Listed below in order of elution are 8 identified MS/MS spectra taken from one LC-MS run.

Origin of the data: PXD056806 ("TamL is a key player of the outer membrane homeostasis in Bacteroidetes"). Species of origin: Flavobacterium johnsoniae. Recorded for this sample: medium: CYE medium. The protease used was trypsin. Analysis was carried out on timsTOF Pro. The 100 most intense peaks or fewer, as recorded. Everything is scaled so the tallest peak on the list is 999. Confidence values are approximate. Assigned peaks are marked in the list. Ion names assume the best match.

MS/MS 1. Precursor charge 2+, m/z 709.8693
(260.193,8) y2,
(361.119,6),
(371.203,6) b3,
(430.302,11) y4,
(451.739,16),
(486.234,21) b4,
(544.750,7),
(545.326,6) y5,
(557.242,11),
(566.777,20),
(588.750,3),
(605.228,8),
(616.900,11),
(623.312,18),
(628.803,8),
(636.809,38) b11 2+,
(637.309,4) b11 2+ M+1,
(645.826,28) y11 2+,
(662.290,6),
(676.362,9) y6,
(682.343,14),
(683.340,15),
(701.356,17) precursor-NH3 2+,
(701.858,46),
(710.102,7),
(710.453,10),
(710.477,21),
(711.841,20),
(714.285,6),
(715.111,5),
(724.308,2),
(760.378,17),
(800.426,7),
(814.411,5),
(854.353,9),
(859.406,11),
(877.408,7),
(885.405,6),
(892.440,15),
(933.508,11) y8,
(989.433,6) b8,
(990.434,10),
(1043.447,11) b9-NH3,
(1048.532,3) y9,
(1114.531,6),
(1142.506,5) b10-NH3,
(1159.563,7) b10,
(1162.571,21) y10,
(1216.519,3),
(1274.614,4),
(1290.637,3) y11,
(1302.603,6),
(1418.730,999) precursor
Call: KQNDEKMDAVLK (0.90)

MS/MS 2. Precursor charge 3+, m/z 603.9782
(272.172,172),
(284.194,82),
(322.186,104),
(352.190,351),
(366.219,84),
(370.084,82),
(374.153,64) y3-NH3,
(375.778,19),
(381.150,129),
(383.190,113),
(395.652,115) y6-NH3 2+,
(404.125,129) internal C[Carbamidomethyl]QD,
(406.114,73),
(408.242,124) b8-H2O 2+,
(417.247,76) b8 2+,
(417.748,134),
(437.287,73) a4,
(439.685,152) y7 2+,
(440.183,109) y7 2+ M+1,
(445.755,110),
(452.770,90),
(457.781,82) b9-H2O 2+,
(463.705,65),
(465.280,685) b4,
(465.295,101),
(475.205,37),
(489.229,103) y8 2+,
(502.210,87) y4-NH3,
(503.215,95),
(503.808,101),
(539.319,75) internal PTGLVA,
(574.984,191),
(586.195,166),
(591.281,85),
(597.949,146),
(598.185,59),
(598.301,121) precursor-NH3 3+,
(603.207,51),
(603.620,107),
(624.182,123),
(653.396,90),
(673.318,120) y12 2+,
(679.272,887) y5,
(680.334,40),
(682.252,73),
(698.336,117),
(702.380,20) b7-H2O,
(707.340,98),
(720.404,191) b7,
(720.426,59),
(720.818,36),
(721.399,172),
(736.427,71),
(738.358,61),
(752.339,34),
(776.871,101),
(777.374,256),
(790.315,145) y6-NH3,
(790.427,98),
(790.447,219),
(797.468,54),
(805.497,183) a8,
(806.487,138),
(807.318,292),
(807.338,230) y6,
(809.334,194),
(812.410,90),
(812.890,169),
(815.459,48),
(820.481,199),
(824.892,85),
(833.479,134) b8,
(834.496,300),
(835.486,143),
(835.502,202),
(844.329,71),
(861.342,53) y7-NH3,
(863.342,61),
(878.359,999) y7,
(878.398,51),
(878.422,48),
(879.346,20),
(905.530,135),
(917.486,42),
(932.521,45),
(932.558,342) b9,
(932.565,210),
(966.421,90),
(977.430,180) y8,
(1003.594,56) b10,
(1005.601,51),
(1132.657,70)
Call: LTHIPTGLVAQC[Carbamidomethyl]QDEK (0.90)

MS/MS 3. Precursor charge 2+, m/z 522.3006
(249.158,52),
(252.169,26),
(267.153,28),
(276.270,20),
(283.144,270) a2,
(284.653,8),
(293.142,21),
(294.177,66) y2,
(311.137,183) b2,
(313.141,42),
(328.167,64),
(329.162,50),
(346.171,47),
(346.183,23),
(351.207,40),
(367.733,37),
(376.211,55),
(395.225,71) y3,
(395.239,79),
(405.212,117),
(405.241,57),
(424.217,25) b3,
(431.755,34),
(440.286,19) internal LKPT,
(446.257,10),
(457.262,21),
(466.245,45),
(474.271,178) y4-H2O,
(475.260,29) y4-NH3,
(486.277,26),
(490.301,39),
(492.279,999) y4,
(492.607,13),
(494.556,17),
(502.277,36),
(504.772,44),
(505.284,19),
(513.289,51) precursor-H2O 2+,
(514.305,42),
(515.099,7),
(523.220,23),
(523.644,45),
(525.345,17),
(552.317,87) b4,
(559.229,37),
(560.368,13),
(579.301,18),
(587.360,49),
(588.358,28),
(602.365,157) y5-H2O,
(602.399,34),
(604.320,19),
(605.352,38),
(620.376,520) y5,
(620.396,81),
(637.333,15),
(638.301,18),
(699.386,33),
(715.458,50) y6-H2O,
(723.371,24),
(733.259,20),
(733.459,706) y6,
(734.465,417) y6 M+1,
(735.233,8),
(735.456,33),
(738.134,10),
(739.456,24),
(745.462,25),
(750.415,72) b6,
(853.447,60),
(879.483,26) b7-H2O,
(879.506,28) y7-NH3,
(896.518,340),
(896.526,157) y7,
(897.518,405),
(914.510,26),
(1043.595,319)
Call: FYLKPTFK (0.99)

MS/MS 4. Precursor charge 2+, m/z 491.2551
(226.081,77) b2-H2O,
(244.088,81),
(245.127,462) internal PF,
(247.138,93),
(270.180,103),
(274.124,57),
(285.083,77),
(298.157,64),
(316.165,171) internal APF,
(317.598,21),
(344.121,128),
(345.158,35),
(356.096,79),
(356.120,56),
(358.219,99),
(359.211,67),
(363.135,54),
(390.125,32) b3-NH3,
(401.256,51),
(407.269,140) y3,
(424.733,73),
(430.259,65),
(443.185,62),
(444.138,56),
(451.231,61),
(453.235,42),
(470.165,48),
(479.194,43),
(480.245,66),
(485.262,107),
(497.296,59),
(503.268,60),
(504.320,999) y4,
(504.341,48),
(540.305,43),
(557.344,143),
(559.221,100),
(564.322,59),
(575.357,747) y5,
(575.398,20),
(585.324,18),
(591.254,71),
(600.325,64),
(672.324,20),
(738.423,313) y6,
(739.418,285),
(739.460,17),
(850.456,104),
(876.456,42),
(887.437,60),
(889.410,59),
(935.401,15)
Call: DQYAPFIK (0.99)

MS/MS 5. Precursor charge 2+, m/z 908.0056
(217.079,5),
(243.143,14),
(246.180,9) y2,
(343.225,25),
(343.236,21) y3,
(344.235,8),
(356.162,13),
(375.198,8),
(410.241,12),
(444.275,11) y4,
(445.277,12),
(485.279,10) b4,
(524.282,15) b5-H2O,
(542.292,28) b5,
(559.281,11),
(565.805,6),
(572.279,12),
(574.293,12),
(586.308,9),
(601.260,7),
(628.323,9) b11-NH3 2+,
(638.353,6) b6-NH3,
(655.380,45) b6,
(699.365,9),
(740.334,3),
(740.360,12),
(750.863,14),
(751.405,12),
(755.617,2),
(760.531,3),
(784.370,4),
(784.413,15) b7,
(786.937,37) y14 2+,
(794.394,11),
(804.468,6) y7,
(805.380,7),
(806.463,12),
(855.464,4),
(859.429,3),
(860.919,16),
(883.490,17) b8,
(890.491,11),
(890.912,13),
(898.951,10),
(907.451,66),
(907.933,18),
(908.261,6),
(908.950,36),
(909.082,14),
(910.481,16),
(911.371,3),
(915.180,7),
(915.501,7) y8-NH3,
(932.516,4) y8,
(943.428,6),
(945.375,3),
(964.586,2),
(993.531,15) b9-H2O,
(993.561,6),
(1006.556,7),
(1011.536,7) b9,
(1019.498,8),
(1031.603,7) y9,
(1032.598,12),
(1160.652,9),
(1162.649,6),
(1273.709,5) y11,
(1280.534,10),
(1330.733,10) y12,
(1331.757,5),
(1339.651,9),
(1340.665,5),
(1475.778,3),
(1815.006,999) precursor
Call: IENKGIEVQFNVTPVK (0.99)

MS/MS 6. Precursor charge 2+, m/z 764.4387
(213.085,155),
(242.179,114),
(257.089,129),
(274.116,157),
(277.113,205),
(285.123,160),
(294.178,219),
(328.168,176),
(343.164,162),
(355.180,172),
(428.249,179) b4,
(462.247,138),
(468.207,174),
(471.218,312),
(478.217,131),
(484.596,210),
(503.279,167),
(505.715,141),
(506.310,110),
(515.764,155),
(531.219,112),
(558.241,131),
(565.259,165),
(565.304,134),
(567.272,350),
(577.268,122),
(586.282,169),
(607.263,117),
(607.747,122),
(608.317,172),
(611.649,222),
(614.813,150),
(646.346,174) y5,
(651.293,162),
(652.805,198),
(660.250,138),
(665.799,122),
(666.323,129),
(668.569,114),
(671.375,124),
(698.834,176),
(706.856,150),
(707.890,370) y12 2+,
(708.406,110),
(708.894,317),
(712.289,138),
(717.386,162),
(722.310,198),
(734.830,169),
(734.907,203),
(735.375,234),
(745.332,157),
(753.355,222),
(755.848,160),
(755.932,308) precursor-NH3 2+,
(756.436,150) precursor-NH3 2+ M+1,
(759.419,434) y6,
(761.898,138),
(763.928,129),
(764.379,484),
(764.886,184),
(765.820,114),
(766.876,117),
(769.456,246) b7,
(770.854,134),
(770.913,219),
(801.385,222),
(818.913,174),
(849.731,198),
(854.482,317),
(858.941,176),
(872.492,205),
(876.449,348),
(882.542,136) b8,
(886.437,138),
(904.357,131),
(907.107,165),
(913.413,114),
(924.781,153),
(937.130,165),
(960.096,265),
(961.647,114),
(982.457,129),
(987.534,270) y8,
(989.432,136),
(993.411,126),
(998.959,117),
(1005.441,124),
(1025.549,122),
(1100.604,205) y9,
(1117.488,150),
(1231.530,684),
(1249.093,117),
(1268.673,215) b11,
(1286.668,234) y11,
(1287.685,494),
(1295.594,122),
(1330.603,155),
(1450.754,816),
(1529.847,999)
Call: LKGELEVIEEQIK (0.90)

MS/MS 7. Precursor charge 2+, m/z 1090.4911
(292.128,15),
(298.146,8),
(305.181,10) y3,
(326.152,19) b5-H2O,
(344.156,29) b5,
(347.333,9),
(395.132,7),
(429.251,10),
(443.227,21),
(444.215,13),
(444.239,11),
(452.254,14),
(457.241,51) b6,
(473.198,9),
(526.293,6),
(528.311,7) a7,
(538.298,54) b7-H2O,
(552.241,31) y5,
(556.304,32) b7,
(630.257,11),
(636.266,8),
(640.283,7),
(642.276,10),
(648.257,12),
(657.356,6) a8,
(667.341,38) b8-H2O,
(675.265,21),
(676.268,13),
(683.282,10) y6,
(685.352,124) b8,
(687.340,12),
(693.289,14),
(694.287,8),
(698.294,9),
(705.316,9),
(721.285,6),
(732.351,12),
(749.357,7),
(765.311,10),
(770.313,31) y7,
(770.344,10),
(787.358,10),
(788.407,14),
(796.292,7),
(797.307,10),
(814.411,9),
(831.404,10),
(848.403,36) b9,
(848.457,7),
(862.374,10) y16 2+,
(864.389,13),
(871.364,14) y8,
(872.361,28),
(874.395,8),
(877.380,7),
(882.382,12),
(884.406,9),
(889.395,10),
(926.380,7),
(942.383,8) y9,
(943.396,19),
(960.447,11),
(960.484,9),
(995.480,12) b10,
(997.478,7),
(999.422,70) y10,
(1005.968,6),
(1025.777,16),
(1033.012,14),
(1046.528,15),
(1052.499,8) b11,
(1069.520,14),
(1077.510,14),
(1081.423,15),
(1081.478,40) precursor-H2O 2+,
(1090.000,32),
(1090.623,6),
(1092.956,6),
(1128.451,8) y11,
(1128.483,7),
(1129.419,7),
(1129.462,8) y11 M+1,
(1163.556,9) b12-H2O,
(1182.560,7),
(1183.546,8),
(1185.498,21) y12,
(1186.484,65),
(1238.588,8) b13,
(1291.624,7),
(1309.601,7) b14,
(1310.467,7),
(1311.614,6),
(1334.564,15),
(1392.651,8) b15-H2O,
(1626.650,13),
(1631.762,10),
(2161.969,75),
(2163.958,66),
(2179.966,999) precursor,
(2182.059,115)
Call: GGTGAIVEYFGEGATSMSC[Carbamidomethyl]TGK (0.90)

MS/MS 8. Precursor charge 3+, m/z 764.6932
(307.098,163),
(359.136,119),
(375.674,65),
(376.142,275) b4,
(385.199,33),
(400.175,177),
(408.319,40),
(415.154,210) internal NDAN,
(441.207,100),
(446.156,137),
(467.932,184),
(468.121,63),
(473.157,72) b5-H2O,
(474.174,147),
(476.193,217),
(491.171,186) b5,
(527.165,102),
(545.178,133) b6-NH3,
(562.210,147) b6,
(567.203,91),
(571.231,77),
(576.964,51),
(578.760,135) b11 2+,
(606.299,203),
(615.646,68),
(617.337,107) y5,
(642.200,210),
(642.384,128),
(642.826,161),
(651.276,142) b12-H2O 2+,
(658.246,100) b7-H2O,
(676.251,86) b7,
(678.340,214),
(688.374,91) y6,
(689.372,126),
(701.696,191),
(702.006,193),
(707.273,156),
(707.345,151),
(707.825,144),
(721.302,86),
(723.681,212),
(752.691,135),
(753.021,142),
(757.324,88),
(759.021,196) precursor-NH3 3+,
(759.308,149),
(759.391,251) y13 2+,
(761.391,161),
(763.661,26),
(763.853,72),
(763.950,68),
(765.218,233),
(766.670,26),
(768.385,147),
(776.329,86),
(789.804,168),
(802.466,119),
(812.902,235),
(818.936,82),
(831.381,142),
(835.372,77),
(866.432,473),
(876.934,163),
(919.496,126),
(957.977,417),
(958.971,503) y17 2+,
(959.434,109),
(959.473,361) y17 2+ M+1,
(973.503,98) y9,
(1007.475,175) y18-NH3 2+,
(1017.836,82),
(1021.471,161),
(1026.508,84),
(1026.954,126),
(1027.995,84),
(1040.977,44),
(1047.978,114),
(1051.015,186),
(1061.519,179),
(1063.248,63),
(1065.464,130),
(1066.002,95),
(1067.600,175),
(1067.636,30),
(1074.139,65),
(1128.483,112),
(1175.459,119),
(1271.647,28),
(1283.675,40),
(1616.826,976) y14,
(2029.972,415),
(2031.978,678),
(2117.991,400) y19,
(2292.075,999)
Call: SSSNDANVPHFYGDLALNGWK (0.99)